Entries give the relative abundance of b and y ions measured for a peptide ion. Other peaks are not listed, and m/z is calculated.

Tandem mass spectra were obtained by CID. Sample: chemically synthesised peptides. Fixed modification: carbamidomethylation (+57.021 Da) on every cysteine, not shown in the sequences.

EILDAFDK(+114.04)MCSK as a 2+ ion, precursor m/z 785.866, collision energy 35
234.145: 3% (y_2)
243.134: 8% (b_2)
356.218: 4% (b_3)
394.175: 20% (y_3)
441.694: 2% (y_6^2)
471.245: 6% (b_4)
515.228: 5% (y_7^2)
525.216: 30% (y_4)
542.282: 10% (b_5)
550.747: 10% (y_8^2)
589.282: 2% (b_9^2)
608.260: 21% (y_9^2)
664.802: 77% (y_10^2)
669.297: 1% (b_10^2)
689.350: 8% (b_6)
712.813: 2% (b_11^2)
721.344: 19% (y_11^2)
767.354: 100% (y_5)
804.377: 10% (b_7)
882.381: 52% (y_6)
1029.449: 50% (y_7)
1046.515: 8% (b_8)
1100.486: 29% (y_8)
1177.556: 11% (b_9)
1215.513: 36% (y_9)
1328.597: 13% (y_10)
1337.586: 6% (b_10)
1424.618: 7% (b_11)

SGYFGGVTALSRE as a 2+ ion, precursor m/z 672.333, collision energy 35
304.162: 12% (y_2)
308.124: 23% (b_3)
391.194: 49% (y_3)
455.193: 13% (b_4)
504.278: 51% (y_4)
512.214: 13% (b_5)
518.775: 13% (y_10^2)
569.235: 7% (b_6)
575.315: 41% (y_5)
598.807: 63% (b_12^2)
600.306: 21% (y_11^2)
628.817: 3% (y_12^2)
676.362: 22% (y_6)
769.352: 15% (b_8)
775.431: 19% (y_7)
832.452: 41% (y_8)
840.389: 18% (b_9)
889.474: 100% (y_9)
953.473: 34% (b_10)
1036.542: 44% (y_10)
1040.505: 10% (b_11)
1196.606: 5% (b_12)

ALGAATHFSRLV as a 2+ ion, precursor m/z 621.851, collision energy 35
185.128: 1% (b_2)
242.150: 8% (b_3)
313.187: 7% (b_4)
379.719: 12% (y_6^2)
384.224: 5% (b_5)
387.271: 8% (y_3)
430.243: 9% (y_7^2)
465.761: 15% (y_8^2)
474.303: 36% (y_4)
485.272: 5% (b_6)
501.280: 14% (y_9^2)
506.770: 100% (b_10^2)
529.791: 96% (y_10^2)
563.312: 86% (b_11^2)
586.333: 15% (y_11^2)
621.372: 2% (y_5)
622.331: 2% (b_7)
758.431: 66% (y_6)
769.399: 19% (b_8)
856.431: 6% (b_9)
859.478: 59% (y_7)
930.516: 35% (y_8)
1001.553: 4% (y_9)
1012.532: 2% (b_10)
1058.574: 23% (y_10)

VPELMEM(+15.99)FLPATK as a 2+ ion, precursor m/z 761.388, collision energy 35
248.160: 6% (y_2)
319.198: 4% (y_3)
326.171: 9% (b_3)
416.250: 100% (y_4)
439.255: 8% (b_4)
476.744: 3% (y_8^2)
529.334: 12% (y_5)
542.264: 7% (y_9^2)
570.296: 8% (b_5)
598.806: 4% (y_10^2)
663.328: 3% (y_11^2)
676.403: 19% (y_6)
699.338: 9% (b_6)
711.854: 86% (y_12^2)
823.438: 13% (y_7)
846.374: 6% (b_7)
952.481: 28% (y_8)
993.442: 12% (b_8)
1083.521: 26% (y_9)
1106.526: 64% (b_9)
1196.605: 13% (y_10)
1203.579: 2% (b_10)
1274.616: 4% (b_11)
1325.648: 8% (y_11)
1375.664: 4% (b_12)

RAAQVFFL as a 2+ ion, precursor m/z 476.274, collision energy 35
279.170: 42% (y_2)
337.193: 8% (b_6^2)
410.727: 100% (b_7^2)
426.239: 14% (y_3)
427.241: 8% (b_4)
525.307: 3% (y_4)
526.310: 21% (b_5)
673.378: 59% (b_6)
820.446: 33% (b_7)

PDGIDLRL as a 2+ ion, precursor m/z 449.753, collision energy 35
213.087: 19% (b_2)
270.108: 8% (b_3)
288.203: 5% (y_2)
383.193: 15% (b_4)
384.206: 14% (b_7^2)
401.287: 100% (y_3)
498.219: 65% (b_5)
516.314: 48% (y_4)
611.304: 1% (b_6)
629.398: 5% (y_5)
686.420: 51% (y_6)
767.405: 2% (b_7)
801.446: 24% (y_7)